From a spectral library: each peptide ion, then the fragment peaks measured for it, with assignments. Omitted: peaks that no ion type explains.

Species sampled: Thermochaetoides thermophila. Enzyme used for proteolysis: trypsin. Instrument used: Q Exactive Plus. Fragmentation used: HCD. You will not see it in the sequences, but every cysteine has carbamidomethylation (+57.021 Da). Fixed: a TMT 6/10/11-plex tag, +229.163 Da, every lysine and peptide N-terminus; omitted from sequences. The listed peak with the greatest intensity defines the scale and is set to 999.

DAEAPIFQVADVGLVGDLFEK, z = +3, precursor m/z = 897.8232
101.071 35 Imm-Q
120.080 263 Imm-F
230.170 154 cleaved tag
272.124 60 int(AEA)
276.133 270 int(FQ)
286.138 42 int(VAD)
343.160 43 int(ADVG)
376.274 319 y1
414.196 59 int(QVAD)
486.269 121 int(PIFQ)
505.316 245 y2
545.276 109 b3
616.312 491 b4
652.386 303 y3
713.366 59 b5
765.473 226 y4
798.457 40 a6
826.450 999 b6
880.496 185 y5
937.517 816 y6
945.517 42 a7
973.517 385 b7
1036.584 294 y7
1101.576 274 b8
1149.667 107 y8
1200.640 102 b9
1206.690 299 y9
1271.684 34 b10
1305.755 37 y10
1386.709 97 b11
1420.785 54 y11
1491.811 35 y12
How sure: 99%

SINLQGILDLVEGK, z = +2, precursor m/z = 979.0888
230.170 999 cleaved tag
317.201 297 b1
376.275 408 y1
402.290 222 a2
430.285 442 b2
433.297 785 y2
544.327 475 b3
562.338 401 y3
629.419 241 a4
657.410 475 b4
661.406 192 y4
774.490 766 y5
785.469 566 b5
842.492 440 b6
889.522 656 y6
927.580 252 a7
955.578 441 b7
970.088 242 parent-18^2
970.581 746 parent-17^2
1002.609 489 y7
1068.661 234 b8
1172.706 694 y9
1183.682 682 b9
1296.769 242 b10
1300.762 284 y10
1301.769 291 y10+i
1395.837 244 b11
1527.886 164 y12
How sure: 99%

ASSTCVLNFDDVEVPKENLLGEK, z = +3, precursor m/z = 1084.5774
230.170 413 cleaved tag
273.212 63 a1
301.206 135 b1
376.274 233 y1
378.128 41 int(FDD)
388.238 77 b2
475.272 86 b3
492.172 78 int(NFDD)
505.317 46 y2
562.338 278 y3
576.318 111 b4
675.423 163 y4
708.353 62 a5
736.348 320 b5
743.454 999 y9^2
788.507 82 y5
792.988 369 y10^2
807.422 106 a6
811.486 41 int(PKENL)
835.417 483 b6
857.509 93 y11^2
902.549 148 y6
907.044 384 y12^2
924.569 58 int(PKENLL)
948.500 430 b7
964.559 183 y13^2
1022.068 60 y14^2
1031.591 100 y7
1062.543 227 b8
1078.580 168 parent-18^3
1095.604 71 y15^2
1111.082 55 b16^2
1152.627 82 y16^2
1175.600 64 b17^2
1209.169 70 y17^2
1232.621 48 b18^2
1289.163 55 b19^2
1324.638 119 b10
1345.705 43 b20^2
1439.660 148 b11
1485.900 285 y9
How sure: 90%

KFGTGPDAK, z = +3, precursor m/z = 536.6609
230.170 464 cleaved tag
294.216 130 b1^2
330.199 92 y4^2
367.750 94 b2^2
376.274 183 y1
396.261 125 b3^2
446.784 216 b4^2
447.312 581 y2
475.295 266 b5^2
530.658 226 parent-18^3
562.337 102 y3
581.336 999 b7^2
587.426 52 b1
616.855 107 b8^2
659.389 330 y4
716.412 282 y5
791.513 59 b3
817.459 78 y6
874.483 163 y7
892.563 71 b4
1003.544 68 y8-18
1004.540 77 y8-18+i
1021.548 130 y8
1161.662 62 b7
How sure: 99%